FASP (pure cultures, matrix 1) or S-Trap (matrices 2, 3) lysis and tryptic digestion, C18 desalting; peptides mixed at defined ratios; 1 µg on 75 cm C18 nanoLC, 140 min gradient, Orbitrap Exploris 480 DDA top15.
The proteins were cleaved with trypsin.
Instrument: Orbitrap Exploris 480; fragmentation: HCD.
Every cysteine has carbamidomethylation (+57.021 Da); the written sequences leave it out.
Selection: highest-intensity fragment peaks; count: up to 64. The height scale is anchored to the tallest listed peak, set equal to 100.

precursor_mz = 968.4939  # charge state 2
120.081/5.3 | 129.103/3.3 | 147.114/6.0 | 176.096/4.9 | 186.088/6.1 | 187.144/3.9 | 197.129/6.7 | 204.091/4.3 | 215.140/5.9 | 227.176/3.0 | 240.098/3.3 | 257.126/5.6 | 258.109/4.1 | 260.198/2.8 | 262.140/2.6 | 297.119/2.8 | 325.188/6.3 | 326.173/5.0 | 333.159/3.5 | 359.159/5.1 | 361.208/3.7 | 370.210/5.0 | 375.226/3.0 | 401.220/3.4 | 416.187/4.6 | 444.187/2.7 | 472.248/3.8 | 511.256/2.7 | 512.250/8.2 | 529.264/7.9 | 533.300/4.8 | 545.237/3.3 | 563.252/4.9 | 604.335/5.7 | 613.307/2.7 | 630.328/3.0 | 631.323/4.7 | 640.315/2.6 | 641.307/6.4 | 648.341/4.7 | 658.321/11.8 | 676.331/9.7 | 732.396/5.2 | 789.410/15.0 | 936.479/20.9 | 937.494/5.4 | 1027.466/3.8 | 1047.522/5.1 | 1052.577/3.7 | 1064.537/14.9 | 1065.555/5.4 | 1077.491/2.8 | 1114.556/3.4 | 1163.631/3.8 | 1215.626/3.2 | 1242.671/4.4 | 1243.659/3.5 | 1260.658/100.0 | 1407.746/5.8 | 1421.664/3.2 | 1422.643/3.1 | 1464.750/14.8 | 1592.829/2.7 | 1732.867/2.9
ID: LTEQGFPVQFGGAAGTLDK
How sure: secure, 99%
Modifications: none | Error: -0.3 ppm | Bonds covered: 14 of 18 | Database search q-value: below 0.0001 | Residues the ladder does not order: L1-T2, P7-V8, G12-A13, G15-T16
Assignments:
120.081/5.3 F immonium | 129.103/3.3 y1-H2O | 147.114/6.0 y1 | 176.096/4.9 unassigned | 186.088/6.1 int QG | 187.144/3.9 a2 | 197.129/6.7 b2-H2O | 204.091/4.3 unassigned | 215.140/5.9 b2 | 227.176/3.0 unassigned | 240.098/3.3 int EQ-H2O | 257.126/5.6 int GGAA | 258.109/4.1 int EQ | 260.198/2.8 unassigned | 262.140/2.6 y2 | 297.119/2.8 unassigned | 325.188/6.3 int PVQ | 326.173/5.0 b3-H2O | 333.159/3.5 int QGF | 359.159/5.1 int TEQ | 361.208/3.7 unassigned | 370.210/5.0 unassigned | 375.226/3.0 y3 | 401.220/3.4 int GFPV | 416.187/4.6 unassigned | 444.187/2.7 unassigned | 472.248/3.8 b4 | 511.256/2.7 b5-H2O | 512.250/8.2 unassigned | 529.264/7.9 b5 | 533.300/4.8 y5 | 545.237/3.3 unassigned | 563.252/4.9 unassigned | 604.335/5.7 y6 | 613.307/2.7 unassigned | 630.328/3.0 unassigned | 631.323/4.7 unassigned | 640.315/2.6 unassigned | 641.307/6.4 unassigned | 648.341/4.7 a6 | 658.321/11.8 b6-H2O | 676.331/9.7 b6 | 732.396/5.2 y8 | 789.410/15.0 y9 | 936.479/20.9 y10 | 937.494/5.4 unassigned | 1027.466/3.8 unassigned | 1047.522/5.1 y11-NH3 | 1052.577/3.7 unassigned | 1064.537/14.9 y11 | 1065.555/5.4 unassigned | 1077.491/2.8 unassigned | 1114.556/3.4 unassigned | 1163.631/3.8 unassigned | 1215.626/3.2 unassigned | 1242.671/4.4 y13-H2O | 1243.659/3.5 unassigned | 1260.658/100.0 y13 | 1407.746/5.8 y14 | 1421.664/3.2 unassigned | 1422.643/3.1 unassigned | 1464.750/14.8 y15 | 1592.829/2.7 y16 | 1732.867/2.9 unassigned